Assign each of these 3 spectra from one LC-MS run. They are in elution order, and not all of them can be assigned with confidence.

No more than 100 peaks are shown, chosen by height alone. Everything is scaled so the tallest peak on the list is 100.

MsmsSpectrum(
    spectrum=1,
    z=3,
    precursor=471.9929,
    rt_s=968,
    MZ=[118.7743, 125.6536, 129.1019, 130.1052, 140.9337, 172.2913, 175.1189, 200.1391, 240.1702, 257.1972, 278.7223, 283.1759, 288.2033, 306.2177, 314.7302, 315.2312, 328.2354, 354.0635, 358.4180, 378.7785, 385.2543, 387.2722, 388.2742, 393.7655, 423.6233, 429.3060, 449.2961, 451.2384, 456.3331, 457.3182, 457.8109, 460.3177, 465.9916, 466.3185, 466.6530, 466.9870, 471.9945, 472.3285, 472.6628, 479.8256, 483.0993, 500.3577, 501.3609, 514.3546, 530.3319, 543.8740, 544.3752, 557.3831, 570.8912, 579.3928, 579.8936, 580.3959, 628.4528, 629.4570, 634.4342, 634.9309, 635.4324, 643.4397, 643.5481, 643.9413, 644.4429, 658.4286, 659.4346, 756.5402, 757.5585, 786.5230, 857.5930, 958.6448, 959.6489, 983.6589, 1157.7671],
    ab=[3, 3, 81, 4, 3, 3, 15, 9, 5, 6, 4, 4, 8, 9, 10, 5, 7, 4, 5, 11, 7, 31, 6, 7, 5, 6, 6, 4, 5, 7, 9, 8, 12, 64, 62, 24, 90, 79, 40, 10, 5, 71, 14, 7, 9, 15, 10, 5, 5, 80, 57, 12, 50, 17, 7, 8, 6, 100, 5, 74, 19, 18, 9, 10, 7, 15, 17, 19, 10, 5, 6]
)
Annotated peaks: nothing assigned
Top hit: unassigned

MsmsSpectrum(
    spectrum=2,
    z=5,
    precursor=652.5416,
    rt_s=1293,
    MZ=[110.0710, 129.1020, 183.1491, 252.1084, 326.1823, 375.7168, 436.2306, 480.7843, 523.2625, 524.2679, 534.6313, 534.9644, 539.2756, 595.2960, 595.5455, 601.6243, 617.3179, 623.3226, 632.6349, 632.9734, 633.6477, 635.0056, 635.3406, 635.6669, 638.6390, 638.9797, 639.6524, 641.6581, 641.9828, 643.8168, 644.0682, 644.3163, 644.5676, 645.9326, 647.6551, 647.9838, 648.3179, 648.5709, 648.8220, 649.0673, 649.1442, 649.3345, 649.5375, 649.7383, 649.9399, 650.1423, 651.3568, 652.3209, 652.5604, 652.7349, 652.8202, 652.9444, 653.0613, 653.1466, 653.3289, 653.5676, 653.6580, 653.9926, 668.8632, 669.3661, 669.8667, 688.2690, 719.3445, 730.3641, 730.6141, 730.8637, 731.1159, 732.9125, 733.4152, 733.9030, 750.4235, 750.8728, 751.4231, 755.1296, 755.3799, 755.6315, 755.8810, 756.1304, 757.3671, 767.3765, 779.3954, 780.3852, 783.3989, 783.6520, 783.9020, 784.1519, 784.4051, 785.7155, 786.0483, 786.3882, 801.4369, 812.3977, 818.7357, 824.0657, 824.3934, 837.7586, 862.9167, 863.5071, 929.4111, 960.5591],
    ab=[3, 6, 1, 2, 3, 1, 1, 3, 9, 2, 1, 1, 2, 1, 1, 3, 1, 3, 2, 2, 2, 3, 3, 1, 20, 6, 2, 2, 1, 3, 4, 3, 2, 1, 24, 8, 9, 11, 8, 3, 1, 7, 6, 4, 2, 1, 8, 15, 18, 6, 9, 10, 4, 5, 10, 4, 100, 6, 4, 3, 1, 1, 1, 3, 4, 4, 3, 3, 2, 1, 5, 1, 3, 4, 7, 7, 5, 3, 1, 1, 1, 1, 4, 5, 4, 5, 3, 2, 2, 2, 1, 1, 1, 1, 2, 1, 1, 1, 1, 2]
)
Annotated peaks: nothing assigned
Top hit: unidentified

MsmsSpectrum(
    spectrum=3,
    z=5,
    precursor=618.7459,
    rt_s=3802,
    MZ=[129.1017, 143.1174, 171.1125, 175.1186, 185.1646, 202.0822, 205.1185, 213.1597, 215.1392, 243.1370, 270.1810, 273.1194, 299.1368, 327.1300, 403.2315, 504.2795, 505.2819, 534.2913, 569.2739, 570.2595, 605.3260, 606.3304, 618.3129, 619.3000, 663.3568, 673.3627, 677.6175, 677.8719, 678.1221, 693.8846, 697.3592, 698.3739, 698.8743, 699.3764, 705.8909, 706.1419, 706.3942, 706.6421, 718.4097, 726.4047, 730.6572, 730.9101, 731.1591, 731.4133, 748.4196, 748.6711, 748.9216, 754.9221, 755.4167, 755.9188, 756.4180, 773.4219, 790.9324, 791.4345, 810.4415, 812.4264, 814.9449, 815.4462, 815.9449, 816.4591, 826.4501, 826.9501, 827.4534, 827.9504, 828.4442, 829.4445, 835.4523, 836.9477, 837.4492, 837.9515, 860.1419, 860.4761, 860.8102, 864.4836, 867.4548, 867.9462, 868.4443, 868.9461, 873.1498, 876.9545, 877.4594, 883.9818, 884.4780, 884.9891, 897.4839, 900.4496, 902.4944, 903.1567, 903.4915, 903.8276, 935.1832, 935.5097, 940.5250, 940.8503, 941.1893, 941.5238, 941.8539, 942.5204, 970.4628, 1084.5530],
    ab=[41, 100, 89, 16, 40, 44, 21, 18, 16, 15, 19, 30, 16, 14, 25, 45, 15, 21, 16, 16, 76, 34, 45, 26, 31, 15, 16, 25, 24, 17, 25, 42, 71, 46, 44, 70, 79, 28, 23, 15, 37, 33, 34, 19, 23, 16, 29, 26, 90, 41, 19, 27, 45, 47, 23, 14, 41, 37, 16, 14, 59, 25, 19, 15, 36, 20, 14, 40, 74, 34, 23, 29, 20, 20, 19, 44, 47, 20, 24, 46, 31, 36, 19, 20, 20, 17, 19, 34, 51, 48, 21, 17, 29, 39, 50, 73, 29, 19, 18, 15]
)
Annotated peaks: nothing assigned
Top hit: unidentified

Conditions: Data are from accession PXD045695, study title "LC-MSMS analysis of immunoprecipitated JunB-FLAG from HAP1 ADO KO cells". The material is from Homo sapiens. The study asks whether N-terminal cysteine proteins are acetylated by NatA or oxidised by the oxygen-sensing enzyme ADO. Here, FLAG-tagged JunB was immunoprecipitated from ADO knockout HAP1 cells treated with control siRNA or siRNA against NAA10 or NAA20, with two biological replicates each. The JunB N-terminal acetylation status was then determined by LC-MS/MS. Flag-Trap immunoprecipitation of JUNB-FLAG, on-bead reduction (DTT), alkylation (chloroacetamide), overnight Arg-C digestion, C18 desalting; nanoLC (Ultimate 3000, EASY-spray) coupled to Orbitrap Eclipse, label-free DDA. Conditions of this sample: strain: HAP1; material: cells; genotype: ADO knockout, transfected with JUNB-FLAG plasmid; health: chronic myelogenous leukemia derived cell line; treatment: non-targeting control siRNA; dose: 25 nM siRNA; medium: IMDM; extract: JUNB-FLAG immunoprecipitation (Flag-Trap), Arg-C digest. Spectra were acquired by HCD fragmentation; the instrument was Orbitrap Eclipse.